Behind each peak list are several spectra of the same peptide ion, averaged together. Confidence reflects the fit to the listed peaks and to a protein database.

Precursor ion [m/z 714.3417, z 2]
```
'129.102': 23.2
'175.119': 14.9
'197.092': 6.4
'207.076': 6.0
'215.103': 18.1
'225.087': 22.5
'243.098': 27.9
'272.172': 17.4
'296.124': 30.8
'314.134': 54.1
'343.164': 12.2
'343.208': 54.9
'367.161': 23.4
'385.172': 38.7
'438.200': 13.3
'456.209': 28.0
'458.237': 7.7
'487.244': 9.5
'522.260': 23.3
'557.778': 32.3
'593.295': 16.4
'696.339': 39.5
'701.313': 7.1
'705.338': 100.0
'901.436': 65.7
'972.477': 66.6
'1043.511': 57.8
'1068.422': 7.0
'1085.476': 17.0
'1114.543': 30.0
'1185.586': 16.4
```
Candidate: [+42.0106]-EAAAAAGEKEDAPR [near certain, 99%]
Mods: acetylation on the N-terminus
Elemental formula: C58H94N18O24
Matched intensity: 88%
Bond coverage: 9 of 13
Matched peaks: 175.119: y1; 215.103: a2; 225.087: b2-H2O; 243.098: b2; 272.172: y2; 296.124: b3-H2O; 314.134: b3; 343.208: y3; 367.161: b4-H2O; 385.172: b4; 438.200: b5-H2O; 456.209: b5; 458.237: y4; 522.260: y10^2+; 557.778: y11^2+; 593.295: y12^2+; 705.338: p-H2O^2+; 901.436: y8; 972.477: y9; 1043.511: y10; 1085.476: b11; 1114.543: y11; 1185.586: y12

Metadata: The analysed material came from Escherichia coli. The technique used to fragment the peptides was HCD.